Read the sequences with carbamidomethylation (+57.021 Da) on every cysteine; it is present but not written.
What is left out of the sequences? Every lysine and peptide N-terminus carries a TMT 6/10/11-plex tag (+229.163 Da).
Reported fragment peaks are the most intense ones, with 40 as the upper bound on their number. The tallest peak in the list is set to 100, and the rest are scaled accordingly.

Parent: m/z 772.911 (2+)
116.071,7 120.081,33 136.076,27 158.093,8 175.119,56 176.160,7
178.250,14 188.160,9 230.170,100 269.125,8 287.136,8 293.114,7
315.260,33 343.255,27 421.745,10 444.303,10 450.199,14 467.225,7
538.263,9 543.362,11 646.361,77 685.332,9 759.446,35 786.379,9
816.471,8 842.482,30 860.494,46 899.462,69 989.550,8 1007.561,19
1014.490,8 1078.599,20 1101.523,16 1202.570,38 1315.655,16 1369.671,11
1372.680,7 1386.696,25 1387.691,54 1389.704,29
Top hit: LTSDLTFAYER, 99%
PTMs: only the fixed ones | Formula: C67[13C]4H110N15[15N]O22 | Theoretical neutral mass: 1543.8085 Da | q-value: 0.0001
Interpreted peaks: 120.081 [F immonium], 136.076 [Y immonium], 158.093 [y1-NH3+], 175.119 [y1+], 230.170 [cleaved tag], 287.136 [y2-NH3+], 293.114 [int(YE)], 315.260 [a1+], 343.255 [b1+], 444.303 [b2+], 450.199 [y3-NH3+], 467.225 [y3+], 538.263 [y4+], 646.361 [b4+], 685.332 [y5+], 759.446 [b5+], 786.379 [y6+], 842.482 [b6-H2O+], 860.494 [b6+], 899.462 [y7+], 989.550 [b7-H2O+], 1007.561 [b7+], 1014.490 [y8+], 1078.599 [b8+], 1101.523 [y9+], 1202.570 [y10+]

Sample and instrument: Species of origin: Homo sapiens. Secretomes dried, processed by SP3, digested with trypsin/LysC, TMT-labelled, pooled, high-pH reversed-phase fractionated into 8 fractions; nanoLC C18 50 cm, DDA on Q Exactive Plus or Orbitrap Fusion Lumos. Conditions of this sample: material: secretome (cell culture supernatant). Proteolysis was carried out with trypsin.